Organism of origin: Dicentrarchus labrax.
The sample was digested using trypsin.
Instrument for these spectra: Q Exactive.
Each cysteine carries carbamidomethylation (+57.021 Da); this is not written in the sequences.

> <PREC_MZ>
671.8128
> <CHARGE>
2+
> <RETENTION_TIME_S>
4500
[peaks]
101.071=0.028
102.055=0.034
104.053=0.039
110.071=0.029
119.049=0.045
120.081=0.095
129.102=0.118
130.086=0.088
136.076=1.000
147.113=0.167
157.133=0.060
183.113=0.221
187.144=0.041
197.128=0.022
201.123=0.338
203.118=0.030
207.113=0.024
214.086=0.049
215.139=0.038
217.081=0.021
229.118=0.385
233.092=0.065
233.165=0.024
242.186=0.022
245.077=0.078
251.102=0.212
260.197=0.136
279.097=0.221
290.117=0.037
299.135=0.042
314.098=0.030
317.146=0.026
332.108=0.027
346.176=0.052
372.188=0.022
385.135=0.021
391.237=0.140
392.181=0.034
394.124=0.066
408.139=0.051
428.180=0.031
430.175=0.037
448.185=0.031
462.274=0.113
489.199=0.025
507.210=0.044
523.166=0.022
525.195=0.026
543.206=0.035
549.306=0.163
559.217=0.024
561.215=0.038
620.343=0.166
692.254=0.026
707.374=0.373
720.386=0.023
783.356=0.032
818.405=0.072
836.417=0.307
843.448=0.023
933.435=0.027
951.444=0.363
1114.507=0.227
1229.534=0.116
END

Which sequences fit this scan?
LDYDESASAMLK
Est. probability: 99%

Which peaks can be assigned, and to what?
immonium E 102.06
immonium M 104.05
y1-H2O 129.10
y1-NH3 130.09
immonium Y 136.08
y1 147.11
a2 201.12
internal ES 217.08
b2 229.12
y2-H2O 242.19
internal DE 245.08
internal DY-CO 251.10
y2 260.20
internal DY 279.10
internal SAM 290.12
internal DES-H2O 314.10
internal SASA 317.15
internal DES 332.11
y3 391.24
b3 392.18
internal DYD 394.12
internal YDE 408.14
y4 462.27
b4-H2O 489.20
b4 507.21
internal DYDE 523.17
y5 549.31
y6 620.34
y7 707.37
y8-H2O 818.41
y8 836.42
y9-H2O 933.44
y9 951.44
y10 1114.51
y11 1229.53

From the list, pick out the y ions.
y1, y2, y3, y4, y5, y6, y7, y8, y9, y10 and y11.